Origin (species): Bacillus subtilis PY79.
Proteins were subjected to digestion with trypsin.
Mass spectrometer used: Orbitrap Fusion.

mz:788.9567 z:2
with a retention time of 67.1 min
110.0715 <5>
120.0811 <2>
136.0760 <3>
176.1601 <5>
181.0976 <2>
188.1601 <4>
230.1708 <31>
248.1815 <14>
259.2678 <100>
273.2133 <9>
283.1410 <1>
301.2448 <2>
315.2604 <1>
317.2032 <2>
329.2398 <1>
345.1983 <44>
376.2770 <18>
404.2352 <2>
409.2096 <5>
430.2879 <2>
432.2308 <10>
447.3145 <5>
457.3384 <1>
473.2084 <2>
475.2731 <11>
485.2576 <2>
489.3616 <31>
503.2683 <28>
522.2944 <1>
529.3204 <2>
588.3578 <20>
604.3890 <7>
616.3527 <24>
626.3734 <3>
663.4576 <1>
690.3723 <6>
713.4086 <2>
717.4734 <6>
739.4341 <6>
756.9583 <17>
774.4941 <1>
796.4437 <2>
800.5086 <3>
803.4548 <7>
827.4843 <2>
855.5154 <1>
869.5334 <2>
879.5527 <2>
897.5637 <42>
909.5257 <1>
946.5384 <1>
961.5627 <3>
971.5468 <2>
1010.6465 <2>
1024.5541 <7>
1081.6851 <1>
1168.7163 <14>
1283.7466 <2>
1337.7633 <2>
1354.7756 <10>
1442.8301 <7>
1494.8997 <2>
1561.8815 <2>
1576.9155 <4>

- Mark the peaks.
  376.28,y1 +K(tmt)
489.36,y2 +L
604.39,y3 +D
717.47,y4 +L
961.56,y6 +PM(ox)
345.20,b1 +(tmt)-N(deam)
432.23,b2 +S
503.27,b3 +A
616.35,b4 +I
713.41,b5 +P
800.51,y5-CH4SO
897.56,y6-CH4SO
1010.65,y7-CH4SO
1081.69,y8-CH4SO
1168.72,y9-CH4SO
485.26,b3-H2O
796.44,b6-CH4SO
909.53,b7-CH4SO
1024.55,b8-CH4SO
317.20,a1
404.24,a2
475.27,a3
588.36,a4
756.96,precursor-CH4SO++
1576.92,precursor
473.21,PM(ox)LD internal
230.17,whole tag

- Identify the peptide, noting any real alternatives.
  (tmt)-N(deam)SAIPM(ox)LDLK(tmt)
Assignment confidence: 0.99